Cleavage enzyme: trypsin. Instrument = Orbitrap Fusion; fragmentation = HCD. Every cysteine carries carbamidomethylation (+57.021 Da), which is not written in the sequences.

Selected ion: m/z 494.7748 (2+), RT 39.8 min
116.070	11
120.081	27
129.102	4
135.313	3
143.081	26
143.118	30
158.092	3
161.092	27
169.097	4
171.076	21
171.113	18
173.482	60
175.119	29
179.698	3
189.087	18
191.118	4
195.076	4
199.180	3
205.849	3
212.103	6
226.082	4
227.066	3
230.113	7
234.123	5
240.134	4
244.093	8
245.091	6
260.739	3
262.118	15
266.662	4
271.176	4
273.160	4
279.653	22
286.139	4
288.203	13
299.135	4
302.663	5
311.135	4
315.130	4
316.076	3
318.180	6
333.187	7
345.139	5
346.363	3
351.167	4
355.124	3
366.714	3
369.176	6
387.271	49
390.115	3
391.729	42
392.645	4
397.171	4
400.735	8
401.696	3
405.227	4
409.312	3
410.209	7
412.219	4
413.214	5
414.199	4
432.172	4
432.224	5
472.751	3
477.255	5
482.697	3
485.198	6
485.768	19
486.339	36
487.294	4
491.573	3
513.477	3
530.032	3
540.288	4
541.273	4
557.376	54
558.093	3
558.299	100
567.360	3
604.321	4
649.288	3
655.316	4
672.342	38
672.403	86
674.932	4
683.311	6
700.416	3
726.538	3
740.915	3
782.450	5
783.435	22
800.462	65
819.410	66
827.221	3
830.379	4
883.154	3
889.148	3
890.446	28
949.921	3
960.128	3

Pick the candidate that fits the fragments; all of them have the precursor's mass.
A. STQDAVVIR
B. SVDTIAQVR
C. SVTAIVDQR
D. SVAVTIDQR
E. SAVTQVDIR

A, STQDAVVIR.

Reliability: 99%
Labelled peaks: 175.119 is y1, 288.203 is y2, 387.271 is y3, 486.339 is y4, 557.376 is y5, 672.403 is y6, 800.462 is y7, 400.735 is y7^2, 189.087 is b2, 432.172 is b4, 158.092 is y1-NH3, 271.176 is y2-NH3, 782.450 is y7-H2O, 783.435 is y7-NH3, 391.729 is y7-H2O^2, 171.076 is b2-H2O, 299.135 is b3-H2O, 485.198 is b5-H2O, 161.092 is a2, 485.768 is precursor-H2O^2, 143.118 is internal AV-CO, 171.113 is internal AV, 212.103 is internal TQ-H2O, 230.113 is internal TQ, 244.093 is internal QD, 286.139 is internal DAV, 315.130 is internal QDA, 345.139 is internal TQD, 414.199 is internal QDAV